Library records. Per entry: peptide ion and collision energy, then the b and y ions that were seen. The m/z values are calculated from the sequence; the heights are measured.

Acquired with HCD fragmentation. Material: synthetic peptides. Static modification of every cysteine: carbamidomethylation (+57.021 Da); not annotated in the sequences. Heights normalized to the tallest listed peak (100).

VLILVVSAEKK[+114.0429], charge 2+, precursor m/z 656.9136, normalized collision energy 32
1) 213.160: 81 [b(2)]
2) 261.156: 23 [y(1)]
3) 326.244: 85 [b(3)]
4) 389.251: 30 [y(2)]
5) 439.328: 31 [b(4)]
6) 518.293: 14 [y(3)]
7) 538.396: 15 [b(5)]
8) 589.330: 23 [y(4)]
9) 676.362: 71 [y(5)]
10) 775.431: 100 [y(6)]
11) 874.499: 86 [y(7)]
12) 987.583: 53 [y(8)]
13) 1100.667: 24 [y(9)]

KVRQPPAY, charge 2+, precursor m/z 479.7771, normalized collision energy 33
1) 182.081: 64 [y(1)]
2) 228.171: 3 [b(2)]
3) 253.118: 6 [y(2)]
4) 256.669: 6 [b(4)^2]
5) 305.195: 100 [b(5)^2]
6) 350.171: 42 [y(3)]
7) 353.722: 61 [b(6)^2]
8) 389.240: 92 [b(7)^2]
9) 447.224: 57 [y(4)]
10) 512.330: 55 [b(4)]
11) 609.383: 45 [b(5)]
12) 706.436: 3 [b(6)]
13) 731.383: 66 [y(6)]
14) 777.473: 59 [b(7)]
15) 830.452: 62 [y(7)]

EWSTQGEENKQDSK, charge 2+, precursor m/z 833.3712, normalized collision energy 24
1) 147.113: 7 [y(1)]
2) 234.145: 100 [y(2)]
3) 316.129: 31 [b(2)]
4) 349.172: 25 [y(3)]
5) 477.230: 14 [y(4)]
6) 605.325: 9 [y(5)]
7) 632.294: 43 [y(11)^2]
8) 675.810: 90 [y(12)^2]
9) 719.368: 12 [y(6)]
10) 768.850: 47 [y(13)^2]
11) 848.411: 16 [y(7)]
12) 1034.475: 86 [y(9)]
13) 1162.533: 16 [y(10)]
14) 1263.581: 10 [y(11)]
15) 1350.613: 26 [y(12)]
16) 1432.598: 33 [b(12)]

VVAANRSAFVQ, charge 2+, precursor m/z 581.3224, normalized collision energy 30
1) 147.076: 67 [y(1)]
2) 199.144: 43 [b(2)]
3) 246.145: 24 [y(2)]
4) 270.181: 11 [b(3)]
5) 385.219: 6 [b(8)^2]
6) 458.754: 5 [b(9)^2]
7) 611.362: 4 [b(6)]
8) 769.432: 19 [b(8)]
9) 821.426: 11 [y(7)]
10) 892.464: 21 [y(8)]
11) 916.500: 59 [b(9)]
12) 963.501: 100 [y(9)]
13) 1015.568: 47 [b(10)]
14) 1062.569: 7 [y(10)]

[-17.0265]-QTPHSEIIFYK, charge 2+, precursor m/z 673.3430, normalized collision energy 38
1) 147.113: 74 [y(1)]
2) 213.087: 2 [b(2)]
3) 310.140: 5 [b(3)]
4) 310.176: 69 [y(2)]
5) 447.199: 39 [b(4)]
6) 457.245: 26 [y(3)]
7) 518.777: 8 [y(8)^2]
8) 534.231: 28 [b(5)]
9) 567.303: 3 [y(9)^2]
10) 570.329: 7 [y(4)]
11) 663.273: 100 [b(6)]
12) 683.413: 2 [y(5)]
13) 776.357: 89 [b(7)]
14) 812.455: 2 [y(6)]
15) 889.441: 31 [b(8)]
16) 899.487: 8 [y(7)]
17) 1036.510: 6 [b(9)]